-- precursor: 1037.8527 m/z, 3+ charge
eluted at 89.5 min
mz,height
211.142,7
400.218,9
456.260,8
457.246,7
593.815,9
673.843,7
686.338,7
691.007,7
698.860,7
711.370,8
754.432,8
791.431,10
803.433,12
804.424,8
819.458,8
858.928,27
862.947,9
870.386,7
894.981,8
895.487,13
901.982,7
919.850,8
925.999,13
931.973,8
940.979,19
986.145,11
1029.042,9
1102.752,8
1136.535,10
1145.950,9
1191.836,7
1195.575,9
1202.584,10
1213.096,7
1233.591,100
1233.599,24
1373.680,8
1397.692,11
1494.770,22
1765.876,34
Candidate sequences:
1. LQQPLTFHADIMPLC[Carbamidomethyl]LPPEDAIYETAK, probability 60%
2. anything else, probability 40%
Measured neutral mass: 3110.536 Da
Fragment ions: 1136.535 is y10 | 1233.599 is y11 | 673.843 is y12^2 | 858.928 is y15^2 | 803.433 is b14^2 | 1765.876 is b15

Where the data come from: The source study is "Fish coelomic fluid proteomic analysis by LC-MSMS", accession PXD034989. The proteins had been digested by trypsin. Instrument of acquisition: timsTOF Pro.